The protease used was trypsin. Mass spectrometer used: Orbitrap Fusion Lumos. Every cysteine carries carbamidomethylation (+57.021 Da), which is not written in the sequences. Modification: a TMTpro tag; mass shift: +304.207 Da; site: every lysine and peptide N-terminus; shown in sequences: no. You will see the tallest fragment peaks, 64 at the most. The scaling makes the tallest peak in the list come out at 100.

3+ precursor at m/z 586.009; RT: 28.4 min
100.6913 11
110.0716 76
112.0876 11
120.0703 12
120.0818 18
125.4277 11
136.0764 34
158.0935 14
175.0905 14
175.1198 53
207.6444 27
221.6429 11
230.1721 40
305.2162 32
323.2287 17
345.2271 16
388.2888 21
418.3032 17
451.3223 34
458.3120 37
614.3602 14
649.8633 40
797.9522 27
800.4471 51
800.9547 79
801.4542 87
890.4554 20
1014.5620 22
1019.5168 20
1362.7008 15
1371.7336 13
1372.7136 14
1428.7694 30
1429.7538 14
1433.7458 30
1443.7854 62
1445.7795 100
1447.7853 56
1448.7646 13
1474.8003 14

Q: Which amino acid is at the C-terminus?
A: R = arginine.

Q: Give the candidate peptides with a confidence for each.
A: KESTDEILGR (confidence 0.99)

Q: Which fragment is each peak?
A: y1 175.1198 | y3 345.2271 | y4 458.3120 | y8 890.4554 | y9 1019.5168 | b6++ 649.8633 | y1-NH3 158.0935 | imm R-NH3 112.0876 | tag ion 305.2162

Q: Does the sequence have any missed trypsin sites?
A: 1 in total, after K1.